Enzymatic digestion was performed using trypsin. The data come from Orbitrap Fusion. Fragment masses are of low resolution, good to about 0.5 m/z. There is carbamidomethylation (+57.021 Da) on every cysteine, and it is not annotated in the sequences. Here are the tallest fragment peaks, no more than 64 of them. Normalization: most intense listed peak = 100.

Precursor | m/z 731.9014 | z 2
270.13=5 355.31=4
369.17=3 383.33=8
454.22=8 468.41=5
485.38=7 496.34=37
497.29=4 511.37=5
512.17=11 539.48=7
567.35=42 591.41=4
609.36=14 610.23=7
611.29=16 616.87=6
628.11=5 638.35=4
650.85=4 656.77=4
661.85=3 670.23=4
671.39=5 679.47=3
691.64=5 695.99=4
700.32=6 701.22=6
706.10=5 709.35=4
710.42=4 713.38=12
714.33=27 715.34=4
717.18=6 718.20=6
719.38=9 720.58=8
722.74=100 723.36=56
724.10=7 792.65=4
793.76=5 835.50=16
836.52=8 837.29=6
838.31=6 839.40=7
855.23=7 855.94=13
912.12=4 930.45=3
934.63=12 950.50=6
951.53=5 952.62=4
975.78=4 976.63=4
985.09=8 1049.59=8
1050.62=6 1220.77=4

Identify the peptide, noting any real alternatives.
QDGLDVLLLWYK
Confidence: 0.99

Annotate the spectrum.
496.34 is y3, 609.36 is y4, 835.50 is y6, 934.63 is y7, 1049.59 is y8, 591.41 is y4-H2O, 511.37 is b5-H2O, 512.17 is b5-NH3, 611.29 is b6-NH3, 950.50 is b9-NH3, 713.38 is a7, 722.74 is precursor-H2O^2, 497.29 is y3 M+1, 1050.62 is y8 M+1

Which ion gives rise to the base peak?
That peak, m/z 722.74, is precursor-H2O^2: the whole peptide after loss of water.

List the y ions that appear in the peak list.
y3, y4, y6, y7 and y8.

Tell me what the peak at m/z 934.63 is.
m/z 934.63 is labelled y7, which refers to the last 7 residues (VLLLWYK), charge 1+.